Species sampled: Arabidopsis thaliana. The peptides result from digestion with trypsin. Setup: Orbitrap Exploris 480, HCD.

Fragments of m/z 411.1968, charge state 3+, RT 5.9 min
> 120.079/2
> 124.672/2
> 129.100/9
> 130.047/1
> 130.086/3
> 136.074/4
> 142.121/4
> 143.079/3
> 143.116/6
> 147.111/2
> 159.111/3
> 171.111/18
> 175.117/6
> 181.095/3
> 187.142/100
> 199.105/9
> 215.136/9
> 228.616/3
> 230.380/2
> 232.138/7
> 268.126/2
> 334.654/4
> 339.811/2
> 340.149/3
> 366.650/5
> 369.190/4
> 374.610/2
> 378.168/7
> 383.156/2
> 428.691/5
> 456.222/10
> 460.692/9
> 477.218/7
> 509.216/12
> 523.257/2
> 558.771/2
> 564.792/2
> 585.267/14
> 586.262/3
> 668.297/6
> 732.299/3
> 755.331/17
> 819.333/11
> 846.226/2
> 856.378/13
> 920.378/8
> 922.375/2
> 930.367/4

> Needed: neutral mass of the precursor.
Multiplying (m/z − 1.00728) by 3 gives a neutral mass of 1230.569 Da.

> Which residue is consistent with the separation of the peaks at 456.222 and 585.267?
The two peaks differ by 129.045; this matches glutamate (E), residue mass 129.043.

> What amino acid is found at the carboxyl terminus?
Arginine (R).

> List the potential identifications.
TLPTSM(+15.99)ESHGR (prob. 99%)

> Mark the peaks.
171.111 (PT-CO internal), 175.117 (y1), 181.095 (PT-H2O internal), 187.142 (a2), 199.105 (PT internal), 215.136 (b2), 228.616 (y4^2+), 232.138 (y2), 334.654 (y6-CH4SO^2+), 366.650 (y6^2+), 369.190 (y3), 428.691 (y8-CH4SO^2+), 456.222 (y4), 460.692 (y8^2+), 477.218 (y9-CH4SO^2+), 509.216 (y9^2+), 585.267 (y5), 668.297 (y6-CH4SO), 732.299 (y6), 755.331 (y7-CH4SO), 819.333 (y7), 856.378 (y8-CH4SO), 920.378 (y8)

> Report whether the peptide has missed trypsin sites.
Zero missed sites.

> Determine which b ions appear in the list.
b2.

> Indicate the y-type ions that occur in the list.
y1, y2, y3, y4, y5, y6, y7, y8 and y9.